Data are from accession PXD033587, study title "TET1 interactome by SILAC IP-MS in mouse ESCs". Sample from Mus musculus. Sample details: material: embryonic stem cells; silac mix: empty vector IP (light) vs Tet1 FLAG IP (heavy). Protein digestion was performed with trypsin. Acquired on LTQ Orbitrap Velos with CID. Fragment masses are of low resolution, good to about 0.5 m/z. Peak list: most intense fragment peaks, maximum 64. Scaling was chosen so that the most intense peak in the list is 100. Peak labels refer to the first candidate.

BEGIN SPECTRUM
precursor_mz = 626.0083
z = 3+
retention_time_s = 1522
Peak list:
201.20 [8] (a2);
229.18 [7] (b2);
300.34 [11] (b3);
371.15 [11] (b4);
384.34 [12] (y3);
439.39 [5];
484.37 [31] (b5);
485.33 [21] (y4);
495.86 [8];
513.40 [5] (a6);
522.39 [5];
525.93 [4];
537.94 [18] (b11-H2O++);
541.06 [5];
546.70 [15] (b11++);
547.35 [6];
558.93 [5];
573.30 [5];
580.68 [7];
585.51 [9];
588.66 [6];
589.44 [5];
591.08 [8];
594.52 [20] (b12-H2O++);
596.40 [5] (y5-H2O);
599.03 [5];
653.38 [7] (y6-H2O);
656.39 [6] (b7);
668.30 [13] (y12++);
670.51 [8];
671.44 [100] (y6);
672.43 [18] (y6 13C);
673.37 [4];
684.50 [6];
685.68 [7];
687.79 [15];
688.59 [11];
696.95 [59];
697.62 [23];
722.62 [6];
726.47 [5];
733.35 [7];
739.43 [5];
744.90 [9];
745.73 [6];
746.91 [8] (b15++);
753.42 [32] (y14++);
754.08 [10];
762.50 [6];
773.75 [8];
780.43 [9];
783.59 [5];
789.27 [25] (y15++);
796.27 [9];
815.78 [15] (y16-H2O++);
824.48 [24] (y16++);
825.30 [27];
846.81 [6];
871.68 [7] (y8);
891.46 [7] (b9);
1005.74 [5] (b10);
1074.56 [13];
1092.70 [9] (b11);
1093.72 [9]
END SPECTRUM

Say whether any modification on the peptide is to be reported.
Yes; a heavy SILAC label on K8 and a heavy SILAC label on R18.

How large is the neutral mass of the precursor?
In daltons, 1875.003, from (m/z − 1.00728) × 3.

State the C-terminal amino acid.
The residue is arginine (R).

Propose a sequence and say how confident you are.
DLAALGDK[+8.0142]VNSLGETAQR[+10.0083]
Est. probability: 0.99

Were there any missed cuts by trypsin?
None present.